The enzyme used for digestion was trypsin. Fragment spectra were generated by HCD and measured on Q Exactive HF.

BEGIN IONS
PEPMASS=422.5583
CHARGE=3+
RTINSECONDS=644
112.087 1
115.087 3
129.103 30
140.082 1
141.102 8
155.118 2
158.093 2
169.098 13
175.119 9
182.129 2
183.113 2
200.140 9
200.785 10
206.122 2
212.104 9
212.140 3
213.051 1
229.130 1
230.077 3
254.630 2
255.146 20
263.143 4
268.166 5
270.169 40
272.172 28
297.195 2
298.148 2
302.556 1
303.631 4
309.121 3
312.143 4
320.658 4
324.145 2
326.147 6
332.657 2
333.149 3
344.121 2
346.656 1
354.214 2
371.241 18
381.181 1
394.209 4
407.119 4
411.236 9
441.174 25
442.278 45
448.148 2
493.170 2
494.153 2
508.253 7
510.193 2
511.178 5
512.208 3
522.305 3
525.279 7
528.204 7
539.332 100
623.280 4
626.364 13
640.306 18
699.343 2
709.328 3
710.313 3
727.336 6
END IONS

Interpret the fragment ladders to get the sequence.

The precursor ion at m/z 422.5583 carries charge 3+, so its neutral mass is 1264.653 Da.

y series, read from the C-terminus, starting from water plus a proton (19.018):
y1 175.119: +156.101 = R
y2 272.172: +97.053 = P
y3 371.241: +99.069 = V
y4 442.278: +71.037 = A
y5 539.332: +97.054 = P
y6 626.364: +87.032 = S
Final y -> MH+: 639.30 = a stretch of undetermined residues

From the N-terminus, the b series, with one proton (1.007) as its origin:
b2 200.140: +199.133 = a gap that fits A + K (order open)
b3 297.195: +97.055 = P
b4 411.236: +114.041 = N
b5 525.279: +114.043 = N
b6 640.306: +115.027 = D
b7 727.336: +87.030 = S

The steps fix {199.133}PNNDSPAVPR, where a mass stands for residues that they leave open.

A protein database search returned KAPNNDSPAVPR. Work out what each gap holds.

- KA: calculated 199.132, observed 199.133
Calculated mass 1264.652 Da; observed 1264.653 Da.

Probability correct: 99%
Interpreted peaks: 175.119: y1, 272.172: y2, 371.241: y3, 442.278: y4, 539.332: y5, 270.169: y5²⁺, 626.364: y6, 200.140: b2, 297.195: b3, 411.236: b4, 206.122: b4²⁺, 525.279: b5, 263.143: b5²⁺, 640.306: b6, 320.658: b6²⁺, 727.336: b7, 158.093: y1-NH3, 255.146: y2-NH3, 354.214: y3-NH3, 522.305: y5-NH3, 182.129: b2-H2O, 183.113: b2-NH3, 394.209: b4-NH3, 508.253: b5-NH3, 254.630: b5-NH3²⁺, 623.280: b6-NH3, 312.143: b6-NH3²⁺, 709.328: b7-H2O, 710.313: b7-NH3, 699.343: a7, 141.102: int. AP-CO, 169.098: int. AP, 212.104: int. PN, 230.077: int. ND, 268.166: int. PAV, 326.147: int. PNN, 344.121: int. NND, 441.174: int. PNND, 528.204: int. PNNDS, 112.087: imm(R-NH3)